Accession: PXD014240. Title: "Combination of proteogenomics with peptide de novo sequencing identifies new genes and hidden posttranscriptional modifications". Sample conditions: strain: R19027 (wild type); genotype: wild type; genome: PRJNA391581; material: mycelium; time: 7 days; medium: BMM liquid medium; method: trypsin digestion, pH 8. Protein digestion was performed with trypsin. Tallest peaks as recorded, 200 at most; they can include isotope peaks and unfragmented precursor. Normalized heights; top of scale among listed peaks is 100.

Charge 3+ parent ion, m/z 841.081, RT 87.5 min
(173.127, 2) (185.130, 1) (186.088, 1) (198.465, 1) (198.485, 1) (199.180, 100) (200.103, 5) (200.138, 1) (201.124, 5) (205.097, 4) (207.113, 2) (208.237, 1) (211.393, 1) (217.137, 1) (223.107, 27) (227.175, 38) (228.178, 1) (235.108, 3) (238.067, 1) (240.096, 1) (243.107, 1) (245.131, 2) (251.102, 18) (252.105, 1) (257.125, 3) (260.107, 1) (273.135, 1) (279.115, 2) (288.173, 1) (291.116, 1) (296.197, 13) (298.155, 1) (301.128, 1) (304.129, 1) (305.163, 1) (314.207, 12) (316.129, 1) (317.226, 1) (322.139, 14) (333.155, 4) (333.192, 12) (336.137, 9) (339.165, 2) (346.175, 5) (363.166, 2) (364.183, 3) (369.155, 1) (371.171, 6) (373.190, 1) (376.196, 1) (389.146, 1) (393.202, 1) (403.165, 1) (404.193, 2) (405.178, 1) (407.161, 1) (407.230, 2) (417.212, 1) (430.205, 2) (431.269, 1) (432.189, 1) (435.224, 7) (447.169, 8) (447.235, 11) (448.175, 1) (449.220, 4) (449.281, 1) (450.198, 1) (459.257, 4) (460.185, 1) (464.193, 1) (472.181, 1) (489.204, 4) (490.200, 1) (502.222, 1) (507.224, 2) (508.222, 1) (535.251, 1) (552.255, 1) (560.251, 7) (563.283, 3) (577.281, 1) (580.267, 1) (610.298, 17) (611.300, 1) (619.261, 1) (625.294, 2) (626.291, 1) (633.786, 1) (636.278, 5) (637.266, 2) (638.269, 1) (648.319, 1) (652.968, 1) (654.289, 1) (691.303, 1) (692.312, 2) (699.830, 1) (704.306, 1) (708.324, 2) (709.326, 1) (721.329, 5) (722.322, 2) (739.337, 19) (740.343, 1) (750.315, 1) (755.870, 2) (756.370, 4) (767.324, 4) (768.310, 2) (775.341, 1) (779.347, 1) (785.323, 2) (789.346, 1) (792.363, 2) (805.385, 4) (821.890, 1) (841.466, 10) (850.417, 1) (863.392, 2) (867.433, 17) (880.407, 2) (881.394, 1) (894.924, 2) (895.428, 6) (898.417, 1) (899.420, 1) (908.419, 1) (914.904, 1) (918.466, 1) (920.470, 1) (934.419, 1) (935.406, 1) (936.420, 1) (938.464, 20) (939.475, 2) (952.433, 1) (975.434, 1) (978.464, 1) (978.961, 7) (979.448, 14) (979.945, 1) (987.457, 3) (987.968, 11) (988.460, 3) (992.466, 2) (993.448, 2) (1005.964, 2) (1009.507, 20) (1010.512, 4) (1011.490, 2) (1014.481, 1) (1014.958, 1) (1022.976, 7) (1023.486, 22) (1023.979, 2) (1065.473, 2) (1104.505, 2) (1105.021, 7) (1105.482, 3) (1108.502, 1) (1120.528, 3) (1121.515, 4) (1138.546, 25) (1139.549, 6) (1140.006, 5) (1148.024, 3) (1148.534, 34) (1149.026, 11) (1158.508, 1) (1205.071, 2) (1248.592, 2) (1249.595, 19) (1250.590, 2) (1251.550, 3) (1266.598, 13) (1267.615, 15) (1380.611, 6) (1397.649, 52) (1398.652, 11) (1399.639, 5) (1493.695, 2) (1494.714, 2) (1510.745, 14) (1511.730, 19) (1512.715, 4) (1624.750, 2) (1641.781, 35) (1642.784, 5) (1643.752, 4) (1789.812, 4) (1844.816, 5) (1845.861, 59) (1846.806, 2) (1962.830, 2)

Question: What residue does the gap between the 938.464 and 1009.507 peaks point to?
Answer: The peaks are 71.043 apart, matching alanine (A) with residue mass 71.037.

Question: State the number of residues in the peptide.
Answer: A total of 21 residues.

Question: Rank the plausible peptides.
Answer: IISYAQGFMLMQEAAKEYNWK (confident)

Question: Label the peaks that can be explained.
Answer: {"199.180": "a(2)+", "1845.861": "y(15)+", "1397.649": "y(11)+", "227.175": "b(2)+", "1641.781": "y(13)+", "223.107": "int(SY-CO)", "1138.546": "y(9)+", "1009.507": "y(8)+", "938.464": "y(7)+", "739.337": "y(5)+", "1249.595": "y(10)-NH3+", "251.102": "int(SY)", "610.298": "y(4)+", "867.433": "y(6)+", "322.139": "int(SYA)", "1510.745": "y(12)+", "296.197": "b(3)-H2O+", "1266.598": "y(10)+", "314.207": "b(3)+", "333.192": "y(2)+", "1398.652": "y(11)+ isotope", "447.235": "y(3)+", "336.137": "int(GFM)", "435.224": "int(ISYA)", "978.961": "y(16)-NH3++", "1022.976": "y(17)++", "1380.611": "y(11)-NH3+", "1139.549": "y(9)+ isotope", "201.124": "int(IS)", "200.103": "int(AQ)", "1642.784": "y(13)+ isotope", "346.175": "int(ISY-H2O)", "721.329": "y(5)-H2O+", "1121.515": "y(9)-NH3+", "449.220": "int(GFML)", "459.257": "b(4)-H2O+", "333.155": "int(QGF)", "1010.512": "y(8)+ isotope", "205.097": "int(GF)", "1512.715": "b(13)+", "257.125": "int(AQG)", "987.457": "y(16)++", "364.183": "int(ISY)", "1120.528": "y(9)-H2O+", "1148.024": "y(19)++", "235.108": "int(YA)", "1250.590": "y(10)-NH3+ isotope", "1104.505": "y(18)++", "1493.695": "y(12)-NH3+", "1624.750": "y(13)-NH3+", "894.924": "y(14)++", "992.466": "y(8)-NH3+", "1011.490": "b(9)+", "755.870": "y(12)++", "173.127": "int(IS-CO)", "207.113": "int(YA-CO)", "939.475": "y(7)+ isotope", "722.322": "y(5)-NH3+", "279.115": "int(FM)", "1248.592": "y(10)-H2O+", "404.193": "int(AQGF)", "363.166": "int(YAQ)", "625.294": "y(10)-NH3++", "430.205": "y(3)-NH3+", "245.131": "int(ML)", "450.198": "int(SYAQ)", "464.193": "int(YNW)", "914.904": "y(15)-NH3++", "186.088": "int(QG)", "304.129": "int(SYA-H2O)", "850.417": "y(6)-NH3+", "535.251": "int(KEYN)", "978.464": "y(16)-H2O++", "217.137": "int(ML-CO)", "920.470": "y(7)-H2O+", "1014.481": "y(17)-NH3++", "301.128": "int(NW)", "460.185": "int(MQEA)", "389.146": "int(MQE)", "200.138": "int(AK)", "740.343": "y(5)+ isotope", "260.107": "int(MQ)", "373.190": "int(LMQ)", "273.135": "int(NW-CO)", "611.300": "y(4)+ isotope", "252.105": "int(SY) isotope", "228.178": "b(2)+ isotope"}

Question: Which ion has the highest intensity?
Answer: m/z 199.180 is labelled a(2)+, which refers to the first 2 residues (II), charge 1+, minus CO.

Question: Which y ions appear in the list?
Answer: y2, y3, y4, y5, y6, y7, y8, y9, y10, y11, y12, y13, y14, y15, y16, y17, y18 and y19.